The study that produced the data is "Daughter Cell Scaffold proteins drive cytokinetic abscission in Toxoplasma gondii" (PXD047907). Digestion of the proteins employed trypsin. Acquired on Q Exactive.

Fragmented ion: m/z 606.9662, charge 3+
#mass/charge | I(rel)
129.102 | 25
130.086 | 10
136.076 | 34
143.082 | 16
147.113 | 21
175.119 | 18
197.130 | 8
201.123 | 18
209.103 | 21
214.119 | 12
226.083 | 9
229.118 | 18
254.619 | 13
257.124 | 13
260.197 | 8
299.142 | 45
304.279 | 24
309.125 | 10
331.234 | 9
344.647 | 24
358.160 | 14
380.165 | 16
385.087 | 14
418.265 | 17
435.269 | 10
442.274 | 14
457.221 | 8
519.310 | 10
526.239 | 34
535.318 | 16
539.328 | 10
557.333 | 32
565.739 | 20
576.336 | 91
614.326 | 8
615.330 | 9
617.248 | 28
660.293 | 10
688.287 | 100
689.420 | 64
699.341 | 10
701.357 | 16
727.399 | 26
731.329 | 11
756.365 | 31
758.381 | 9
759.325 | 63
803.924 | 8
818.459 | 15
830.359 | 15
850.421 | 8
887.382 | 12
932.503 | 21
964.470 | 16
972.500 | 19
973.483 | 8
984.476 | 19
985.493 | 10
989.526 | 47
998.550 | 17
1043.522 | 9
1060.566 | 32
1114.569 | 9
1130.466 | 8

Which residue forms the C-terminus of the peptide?
The residue is lysine (K).

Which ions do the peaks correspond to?
129.102 y1-H2O | 130.086 y1-NH3 | 143.082 int AA | 147.113 y1 | 201.123 y4-NH3^2 | 209.103 b2 | 214.119 int AAA | 260.197 y2 | 309.125 b5^2 | 331.234 y3 | 344.647 b6^2 | 380.165 b7^2 | 418.265 y4 | 457.221 b4 | 519.310 y5 | 565.739 b11^2 | 576.336 y6 | 617.248 b5 | 660.293 a6 | 688.287 b6 | 689.420 y7 | 731.329 a7 | 759.325 b7 | 818.459 y8 | 830.359 b8 | 887.382 b9 | 932.503 y9 | 972.500 y10-NH3 | 989.526 y10 | 1060.566 y11 | 1114.569 y12-NH3 | 1130.466 b11

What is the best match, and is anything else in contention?
HAFTC[Carbamidomethyl]AAAGNELGTSALK
ID confidence: very strong, 99%
Other contenders: none

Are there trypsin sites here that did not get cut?
Zero.

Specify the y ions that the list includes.
y1, y2, y3, y4, y5, y6, y7, y8, y9, y10 and y11.

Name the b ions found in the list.
b2, b4, b5, b6, b7, b8, b9 and b11.